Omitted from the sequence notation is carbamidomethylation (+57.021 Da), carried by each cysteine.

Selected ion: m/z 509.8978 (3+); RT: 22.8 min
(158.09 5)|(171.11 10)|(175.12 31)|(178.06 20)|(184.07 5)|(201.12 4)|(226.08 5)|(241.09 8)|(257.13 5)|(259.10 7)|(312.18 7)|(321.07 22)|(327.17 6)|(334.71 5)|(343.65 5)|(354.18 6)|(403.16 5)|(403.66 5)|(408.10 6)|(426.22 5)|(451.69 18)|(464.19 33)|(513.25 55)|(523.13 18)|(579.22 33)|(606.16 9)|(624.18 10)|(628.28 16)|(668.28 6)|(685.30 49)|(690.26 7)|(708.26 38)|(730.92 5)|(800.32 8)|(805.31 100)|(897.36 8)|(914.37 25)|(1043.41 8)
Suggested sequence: IGNSLENDGN(deam)SNHR
Match confidence: almost certain, 99%
Modifications: deamidation on N10
Calculated monoisotopic mass: 1526.6710 Da
Precursor error: +0.4 ppm
Cleavages seen: 10 of 13
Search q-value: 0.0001
Protein match: Uncharacterized protein isoform X1 (LOC106605344, A0A1S3RWS0)
Protein's organism: Salmo salar
Observed mass: 1526.672 Da
Identified fragments:
(158.09 5) = y1-NH3|(171.11 10) = b2|(175.12 31) = y1|(178.06 20) = ?|(184.07 5) = ?|(201.12 4) = ?|(226.08 5) = ?|(241.09 8) = internal GNS-H2O|(257.13 5) = y4++|(259.10 7) = internal GNS|(312.18 7) = y2|(321.07 22) = ?|(327.17 6) = ?|(334.71 5) = ?|(343.65 5) = ?|(354.18 6) = b4-H2O|(403.16 5) = ?|(403.66 5) = ?|(408.10 6) = ?|(426.22 5) = y3|(451.69 18) = ?|(464.19 33) = ?|(513.25 55) = y4|(523.13 18) = ?|(579.22 33) = ?|(606.16 9) = ?|(624.18 10) = ?|(628.28 16) = y5|(668.28 6) = y6-NH3|(685.30 49) = y6|(690.26 7) = ?|(708.26 38) = ?|(730.92 5) = ?|(800.32 8) = y7|(805.31 100) = ?|(897.36 8) = ?|(914.37 25) = y8|(1043.41 8) = y9

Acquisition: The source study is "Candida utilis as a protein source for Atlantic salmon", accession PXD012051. The biological source of the sample is Salmo salar. Sample details: material: blood plasma. Protease: trypsin. Data were collected on Q Exactive.